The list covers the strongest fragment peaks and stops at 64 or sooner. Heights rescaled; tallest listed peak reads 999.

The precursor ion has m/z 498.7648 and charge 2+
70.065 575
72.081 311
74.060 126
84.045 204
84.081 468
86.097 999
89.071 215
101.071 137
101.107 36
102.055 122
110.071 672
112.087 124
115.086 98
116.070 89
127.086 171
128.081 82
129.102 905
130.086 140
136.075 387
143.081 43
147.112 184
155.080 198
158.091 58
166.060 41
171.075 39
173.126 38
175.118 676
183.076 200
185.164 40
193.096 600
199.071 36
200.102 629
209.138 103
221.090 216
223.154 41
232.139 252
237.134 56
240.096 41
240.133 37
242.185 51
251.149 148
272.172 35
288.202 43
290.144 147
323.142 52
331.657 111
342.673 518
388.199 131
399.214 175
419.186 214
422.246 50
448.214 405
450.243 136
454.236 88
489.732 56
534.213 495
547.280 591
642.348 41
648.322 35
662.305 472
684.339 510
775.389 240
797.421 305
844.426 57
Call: QALHEKDR (prob. 0.50); or QALEHKDR (prob. 0.25)
Peak labels, taking the likeliest candidate: 86.097 = Imm-L/I, 175.118 = y1, 110.071 = Imm-H, 200.102 = b2, 547.280 = y4, 342.673 = y5²⁺, 684.339 = y5, 84.081 = Imm-K-NH3, 797.421 = y6, 84.045 = Imm-E-H2O, 183.076 = b2-NH3, 399.214 = y6²⁺, 290.144 = y2, 101.071 = a1, 450.243 = b4, 112.087 = Imm-R-NH3, 102.055 = Imm-E, 158.091 = y1-NH3, 422.246 = a4, 101.107 = Imm-K
Likely also present: GYLKDEDR [z=2] - 221.090 = b2, 419.186 = y3, 534.213 = y4, 662.305 = y5, 775.389 = y6

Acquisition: Source species: Mus musculus. The sample: treatment: proximity labeling with Lamp1 bait. Digestion enzyme: trypsin. The measurements used Q Exactive as the mass spectrometer and HCD for fragmentation.